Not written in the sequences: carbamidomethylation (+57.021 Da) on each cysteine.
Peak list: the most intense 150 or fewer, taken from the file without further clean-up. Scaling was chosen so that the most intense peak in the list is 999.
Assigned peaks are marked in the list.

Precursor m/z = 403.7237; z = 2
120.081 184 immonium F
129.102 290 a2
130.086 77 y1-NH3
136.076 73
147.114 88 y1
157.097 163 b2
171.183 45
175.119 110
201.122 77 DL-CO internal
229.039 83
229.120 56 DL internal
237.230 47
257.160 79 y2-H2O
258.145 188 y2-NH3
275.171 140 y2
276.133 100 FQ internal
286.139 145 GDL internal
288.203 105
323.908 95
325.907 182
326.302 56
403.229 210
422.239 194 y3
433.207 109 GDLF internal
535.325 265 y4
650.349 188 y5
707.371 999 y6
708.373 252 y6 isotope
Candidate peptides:
1. VGDLFQK | 99%
Modifications: none | Molecular formula: C37H59N9O11 | Error: -0.7 ppm | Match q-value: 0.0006 | From protein: Breakpoint cluster region protein (BCR, P11274) | Neutral mass: 805.433 Da

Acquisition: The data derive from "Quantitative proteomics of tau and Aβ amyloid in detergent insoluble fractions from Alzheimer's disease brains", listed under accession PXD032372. Sample species: Homo sapiens. Sample conditions: material: frontal cortex; clinical group: Alzheimer's disease. Digest: trypsin. Acquisition details: instrument Orbitrap Eclipse, fragmentation HCD.